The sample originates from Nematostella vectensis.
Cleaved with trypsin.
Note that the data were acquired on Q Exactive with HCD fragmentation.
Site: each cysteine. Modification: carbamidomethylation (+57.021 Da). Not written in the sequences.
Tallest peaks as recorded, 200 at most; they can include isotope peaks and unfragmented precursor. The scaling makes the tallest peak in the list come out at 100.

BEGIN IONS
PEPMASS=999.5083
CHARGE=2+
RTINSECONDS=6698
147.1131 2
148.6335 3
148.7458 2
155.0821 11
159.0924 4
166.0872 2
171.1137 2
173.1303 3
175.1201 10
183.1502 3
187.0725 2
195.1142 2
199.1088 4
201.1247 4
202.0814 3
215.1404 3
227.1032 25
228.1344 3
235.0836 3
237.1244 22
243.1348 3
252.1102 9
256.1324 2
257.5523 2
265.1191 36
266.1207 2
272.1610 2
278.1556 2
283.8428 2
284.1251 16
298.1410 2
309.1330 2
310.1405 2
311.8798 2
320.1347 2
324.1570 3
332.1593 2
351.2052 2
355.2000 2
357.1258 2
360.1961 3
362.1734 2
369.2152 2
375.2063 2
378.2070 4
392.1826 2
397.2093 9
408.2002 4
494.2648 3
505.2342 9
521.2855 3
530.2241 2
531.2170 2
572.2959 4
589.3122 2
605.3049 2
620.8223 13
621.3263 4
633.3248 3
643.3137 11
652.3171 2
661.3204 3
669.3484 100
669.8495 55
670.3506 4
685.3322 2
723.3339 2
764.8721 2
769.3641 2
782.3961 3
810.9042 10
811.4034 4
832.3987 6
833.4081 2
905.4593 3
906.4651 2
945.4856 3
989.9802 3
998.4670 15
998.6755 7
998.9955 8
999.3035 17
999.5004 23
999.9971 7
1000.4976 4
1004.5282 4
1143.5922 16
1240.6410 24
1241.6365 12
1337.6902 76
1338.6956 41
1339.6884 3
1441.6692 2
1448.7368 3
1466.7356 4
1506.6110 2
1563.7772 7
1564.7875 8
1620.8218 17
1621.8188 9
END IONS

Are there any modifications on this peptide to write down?
No, none to report.

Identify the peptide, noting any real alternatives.
* TYIGPEPPPTLNEDWIR [0.99]

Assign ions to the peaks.
155.0821 → int. GP
159.0924 → imm. W
171.1137 → int. IG
175.1201 → y1
195.1142 → int. PP
199.1088 → int. PT
215.1404 → int. TL
227.1032 → int. PE
228.1344 → int. LN
237.1244 → a2
265.1191 → b2
266.1207 → b2 13C
284.1251 → int. GPE
324.1570 → int. PEP
360.1961 → b3-18
378.2070 → b3
397.2093 → int. IGPE
572.2959 → y9^2+
589.3122 → y4
620.8223 → y10^2+
621.3263 → y10^2+ 13C
633.3248 → a6
643.3137 → b6-18
661.3204 → b6
669.3484 → y11^2+
669.8495 → y11^2+ 13C
670.3506 → y11^2+ 13C2
782.3961 → y13^2+
810.9042 → y14^2+
811.4034 → y14^2+ 13C
832.3987 → y6
833.4081 → y6 13C
945.4856 → y7
999.5004 → parent^2+
999.9971 → parent^2+ 13C
1000.4976 → parent^2+ 13C2
1143.5922 → y9
1240.6410 → y10
1241.6365 → y10 13C
1337.6902 → y11
1338.6956 → y11 13C
1339.6884 → y11 13C2
1448.7368 → y12-18
1466.7356 → y12
1563.7772 → y13
1564.7875 → y13 13C
1620.8218 → y14
1621.8188 → y14 13C

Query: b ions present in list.
b2, b3 and b6.

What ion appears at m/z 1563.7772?
m/z 1563.7772 = y13; the last 13 residues (PEPPPTLNEDWIR), charge 1+.